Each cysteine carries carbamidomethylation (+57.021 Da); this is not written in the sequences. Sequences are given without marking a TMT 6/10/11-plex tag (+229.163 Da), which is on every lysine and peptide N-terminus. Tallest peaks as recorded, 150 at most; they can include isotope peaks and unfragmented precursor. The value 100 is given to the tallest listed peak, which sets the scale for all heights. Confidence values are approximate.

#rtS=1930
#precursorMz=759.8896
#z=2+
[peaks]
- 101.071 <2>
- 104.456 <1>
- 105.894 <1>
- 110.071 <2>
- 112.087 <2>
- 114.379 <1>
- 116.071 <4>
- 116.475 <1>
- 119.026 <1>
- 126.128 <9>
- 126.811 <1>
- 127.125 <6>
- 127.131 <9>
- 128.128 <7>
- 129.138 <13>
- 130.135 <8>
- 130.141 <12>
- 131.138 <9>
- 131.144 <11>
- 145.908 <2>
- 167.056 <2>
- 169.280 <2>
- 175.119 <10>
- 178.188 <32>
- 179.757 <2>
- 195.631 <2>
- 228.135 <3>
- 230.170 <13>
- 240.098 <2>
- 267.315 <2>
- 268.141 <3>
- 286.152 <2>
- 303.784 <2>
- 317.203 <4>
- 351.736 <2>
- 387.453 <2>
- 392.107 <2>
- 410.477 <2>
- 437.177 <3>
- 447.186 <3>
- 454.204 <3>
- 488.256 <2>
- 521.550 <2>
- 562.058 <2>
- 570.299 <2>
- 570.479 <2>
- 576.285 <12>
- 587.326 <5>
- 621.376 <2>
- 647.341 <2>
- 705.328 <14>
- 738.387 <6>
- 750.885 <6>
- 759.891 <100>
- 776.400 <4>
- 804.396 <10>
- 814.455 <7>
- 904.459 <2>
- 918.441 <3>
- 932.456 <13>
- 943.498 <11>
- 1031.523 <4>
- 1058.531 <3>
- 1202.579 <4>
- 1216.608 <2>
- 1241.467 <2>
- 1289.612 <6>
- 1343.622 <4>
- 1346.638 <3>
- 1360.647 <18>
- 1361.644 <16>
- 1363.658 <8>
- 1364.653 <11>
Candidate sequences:
  SGSDEVQVGQQR [99%]
Molecular formula: C58[13C]4H104N19[15N]O24 | Error: +0.6 ppm | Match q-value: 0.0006 | Protein match: Complement C3 (C3, P01024) | Location: 1571-1582 | Organism: Homo sapiens | Precursor neutral mass: 1517.765 Da | Order not shown by the fragments: G2-S3, G9-Q10
Peaks accounted for: immonium Q (101.071), immonium R-NH3 (112.087), reporter (126.128), reporter (127.125), reporter (127.131), reporter (128.128), reporter (129.138), reporter (130.135), reporter (130.141), reporter (131.138), reporter (131.144), y1 (175.119), cleaved tag (230.170), y2-NH3 (286.152), b1 (317.203), y4 (488.256), y5-NH3 (570.299), b4 (576.285), y5 (587.326), b5 (705.328), p-H2O++ (750.885), p++ (759.891), a6 (776.400), b6 (804.396), y7 (814.455), a7 (904.459), b7 (932.456), y8 (943.498), b8 (1031.523), y9 (1058.531), y11 (1202.579), b10 (1216.608)

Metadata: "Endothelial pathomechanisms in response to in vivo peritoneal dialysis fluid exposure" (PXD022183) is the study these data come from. Sample species: Homo sapiens. The digest was prepared with trypsin. Note that the data were acquired on Q Exactive with HCD fragmentation.